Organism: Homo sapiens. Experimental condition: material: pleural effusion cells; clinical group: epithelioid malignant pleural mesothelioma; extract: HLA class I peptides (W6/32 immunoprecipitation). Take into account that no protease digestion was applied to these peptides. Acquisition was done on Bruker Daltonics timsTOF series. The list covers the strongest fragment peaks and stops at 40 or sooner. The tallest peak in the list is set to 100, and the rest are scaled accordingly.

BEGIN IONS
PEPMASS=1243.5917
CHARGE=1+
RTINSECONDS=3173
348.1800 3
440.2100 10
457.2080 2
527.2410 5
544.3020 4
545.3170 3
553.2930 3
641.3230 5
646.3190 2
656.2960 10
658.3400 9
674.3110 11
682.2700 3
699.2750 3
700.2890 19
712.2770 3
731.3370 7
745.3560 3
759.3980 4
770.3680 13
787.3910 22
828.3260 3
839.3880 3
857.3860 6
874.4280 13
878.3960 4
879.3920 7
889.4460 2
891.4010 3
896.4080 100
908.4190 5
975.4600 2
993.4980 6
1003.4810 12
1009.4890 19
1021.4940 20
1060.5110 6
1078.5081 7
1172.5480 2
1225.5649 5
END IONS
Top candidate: AYLPVNESFGF
Probability: 99%
Mods: none; Formula: C60H82N12O17; Precursor error: -6.2 ppm; Share of listed intensity explained: 86%; Source protein: Elongation factor 2 (EEF2, P13639); Position in protein: 786-796; Neutral mass: 1242.584 Da; Stretches of unproven order: P4-V5
Interpreted peaks:
m/z 896.4080: y8
m/z 787.3910: b7
m/z 1021.4940: b9
m/z 1009.4890: y9
m/z 700.2890: y6
m/z 874.4280: b8
m/z 770.3680: b7-NH3
m/z 1003.4810: b9-H2O
m/z 674.3110: internal-PVNESF
m/z 440.2100: internal-PVNE
m/z 658.3400: b6
m/z 1078.5081: b10
m/z 879.3920: y8-NH3
m/z 993.4980: a9
m/z 1060.5110: b10-H2O
m/z 857.3860: b8-NH3
m/z 527.2410: internal-PVNES
m/z 641.3230: b6-NH3
m/z 1225.5649: precursor-H2O
m/z 544.3020: b5
m/z 759.3980: a7
m/z 878.3960: y8-H2O
m/z 682.2700: y6-H2O
m/z 348.1800: b3
m/z 457.2080: y4
m/z 1172.5480: y10